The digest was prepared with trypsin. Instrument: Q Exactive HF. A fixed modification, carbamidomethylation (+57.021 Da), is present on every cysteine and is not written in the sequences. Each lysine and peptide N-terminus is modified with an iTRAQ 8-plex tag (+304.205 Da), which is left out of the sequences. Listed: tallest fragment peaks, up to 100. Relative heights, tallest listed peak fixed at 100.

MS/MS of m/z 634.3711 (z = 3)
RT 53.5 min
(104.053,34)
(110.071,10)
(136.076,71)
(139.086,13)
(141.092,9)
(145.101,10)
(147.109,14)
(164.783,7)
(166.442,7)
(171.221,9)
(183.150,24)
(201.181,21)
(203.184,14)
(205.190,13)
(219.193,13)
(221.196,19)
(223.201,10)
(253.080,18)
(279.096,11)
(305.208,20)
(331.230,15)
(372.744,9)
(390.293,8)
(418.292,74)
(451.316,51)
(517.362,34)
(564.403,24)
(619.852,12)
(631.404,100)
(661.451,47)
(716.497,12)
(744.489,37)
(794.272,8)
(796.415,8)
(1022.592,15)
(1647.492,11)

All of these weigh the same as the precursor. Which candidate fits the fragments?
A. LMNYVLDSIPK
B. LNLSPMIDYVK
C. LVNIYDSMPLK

C, LVNIYDSMPLK. The counts of b and y ions that match are 4 for A, 2 for B and 8 for C.

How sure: 0.99
Explained peaks:
451.316	y1
564.403	y2
661.451	y3
331.230	y3++
418.292	b1
517.362	b2
631.404	b3
744.489	b4
716.497	a4
279.096	internal YD
104.053	imm. M
136.076	imm. Y
305.208	intact tag